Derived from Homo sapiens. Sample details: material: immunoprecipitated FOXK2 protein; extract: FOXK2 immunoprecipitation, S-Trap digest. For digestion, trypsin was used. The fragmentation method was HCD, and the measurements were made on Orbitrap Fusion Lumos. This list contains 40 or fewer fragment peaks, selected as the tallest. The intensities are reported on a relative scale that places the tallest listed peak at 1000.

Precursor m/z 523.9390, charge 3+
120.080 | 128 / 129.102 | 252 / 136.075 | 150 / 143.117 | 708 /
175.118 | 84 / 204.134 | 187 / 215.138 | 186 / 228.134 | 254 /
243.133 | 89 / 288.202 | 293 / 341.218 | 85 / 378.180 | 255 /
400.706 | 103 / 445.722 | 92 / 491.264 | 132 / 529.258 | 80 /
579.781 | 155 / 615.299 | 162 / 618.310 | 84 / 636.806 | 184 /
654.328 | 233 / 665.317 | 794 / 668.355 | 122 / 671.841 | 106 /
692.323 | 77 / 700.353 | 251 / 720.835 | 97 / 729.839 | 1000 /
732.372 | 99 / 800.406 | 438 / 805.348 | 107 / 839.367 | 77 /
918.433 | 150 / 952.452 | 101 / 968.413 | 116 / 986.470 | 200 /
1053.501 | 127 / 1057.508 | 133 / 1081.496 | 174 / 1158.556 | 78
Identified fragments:
175.12	y1 +R
288.20	y2 +I
800.41	y6
400.71	y6++
986.47	y8 +GE
1057.51	y9 +A
529.26	y9++
1158.56	y10 +T
579.78	y10++
615.30	y11++ +A
671.84	y12++ +L
700.35	y13++ +G
228.13	b2 +[+57.0215]-IG
341.22	b3 +L
143.12	a1
136.08	Imm-Y
Likeliest peptide: [+57.0215]-IGLATAGEPYHDIR - 0.80; or none of these - 0.20